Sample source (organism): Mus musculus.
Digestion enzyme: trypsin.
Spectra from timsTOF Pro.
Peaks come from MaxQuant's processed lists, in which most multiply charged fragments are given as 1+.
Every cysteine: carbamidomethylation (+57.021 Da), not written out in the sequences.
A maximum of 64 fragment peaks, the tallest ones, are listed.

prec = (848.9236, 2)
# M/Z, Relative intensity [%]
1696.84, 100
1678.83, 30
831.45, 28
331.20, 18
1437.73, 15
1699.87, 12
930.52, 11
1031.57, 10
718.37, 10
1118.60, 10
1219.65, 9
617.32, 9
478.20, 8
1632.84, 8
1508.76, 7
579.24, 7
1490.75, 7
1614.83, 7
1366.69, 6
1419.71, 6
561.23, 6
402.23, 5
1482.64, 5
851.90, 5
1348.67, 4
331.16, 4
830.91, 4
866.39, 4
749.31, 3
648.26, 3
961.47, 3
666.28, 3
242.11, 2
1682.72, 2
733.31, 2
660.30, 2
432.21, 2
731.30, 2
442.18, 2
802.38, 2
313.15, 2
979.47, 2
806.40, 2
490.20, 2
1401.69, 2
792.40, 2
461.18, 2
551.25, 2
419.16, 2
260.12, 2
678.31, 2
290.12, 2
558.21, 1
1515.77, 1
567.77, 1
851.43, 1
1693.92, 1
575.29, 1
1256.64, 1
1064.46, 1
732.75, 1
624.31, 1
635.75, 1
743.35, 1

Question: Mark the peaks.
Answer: {"331.20": "y3", "402.23": "y4", "617.32": "y6", "718.37": "y7", "831.45": "y8", "930.52": "y9", "1031.57": "y10", "1118.60": "y11", "1219.65": "y12", "1366.69": "y13", "1437.73": "y14", "1508.76": "y15", "260.12": "b3", "331.16": "b4", "478.20": "b5", "579.24": "b6", "666.28": "b7", "866.39": "b9", "979.47": "b10", "1348.67": "y13-H2O", "1419.71": "y14-H2O", "1490.75": "y15-H2O", "242.11": "b3-H2O", "313.15": "b4-H2O", "561.23": "b6-H2O", "648.26": "b7-H2O", "749.31": "b8-H2O", "961.47": "b10-H2O", "551.25": "a6", "1696.84": "prec", "290.12": "internal AAM(+15.99)"}

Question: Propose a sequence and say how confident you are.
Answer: STAAM(+15.99)TSTVLTNTAPSK
Probability: 99%
Other candidates: none in contention

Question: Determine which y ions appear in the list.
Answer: y3, y4, y6, y7, y8, y9, y10, y11, y12, y13, y14 and y15.